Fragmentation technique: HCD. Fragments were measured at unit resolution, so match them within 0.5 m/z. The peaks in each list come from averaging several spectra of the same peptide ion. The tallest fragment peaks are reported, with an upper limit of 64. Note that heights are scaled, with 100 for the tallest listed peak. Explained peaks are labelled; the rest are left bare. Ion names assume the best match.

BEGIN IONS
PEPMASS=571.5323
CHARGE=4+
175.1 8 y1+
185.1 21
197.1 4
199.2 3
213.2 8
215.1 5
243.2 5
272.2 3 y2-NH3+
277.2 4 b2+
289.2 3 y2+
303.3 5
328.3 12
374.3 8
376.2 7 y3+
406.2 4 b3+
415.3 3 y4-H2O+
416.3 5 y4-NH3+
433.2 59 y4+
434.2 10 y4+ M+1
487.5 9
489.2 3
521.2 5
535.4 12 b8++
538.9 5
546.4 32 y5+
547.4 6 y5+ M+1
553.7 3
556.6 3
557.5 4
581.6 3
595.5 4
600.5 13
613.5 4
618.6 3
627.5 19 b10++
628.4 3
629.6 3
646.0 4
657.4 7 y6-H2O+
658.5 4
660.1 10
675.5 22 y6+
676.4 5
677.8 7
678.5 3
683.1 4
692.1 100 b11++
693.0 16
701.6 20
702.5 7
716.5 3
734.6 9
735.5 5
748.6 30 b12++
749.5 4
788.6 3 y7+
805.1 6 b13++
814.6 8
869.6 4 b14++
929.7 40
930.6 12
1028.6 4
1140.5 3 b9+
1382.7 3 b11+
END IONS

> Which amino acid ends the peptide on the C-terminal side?
R, that is, arginine.

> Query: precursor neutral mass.
The value is 2282.100 Da, the product of (m/z − 1.00728) and 4.

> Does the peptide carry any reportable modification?
Reportable modification: yes; oxidation on M1.

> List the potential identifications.
M[+15.9949]EELEHFHALEILELGSNR - firm

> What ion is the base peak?
The signal at m/z 692.1 corresponds to b11++, namely the first 11 residues (MEELEHFHALE), charge 2+.

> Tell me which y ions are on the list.
y1, y2, y3, y4, y5, y6 and y7.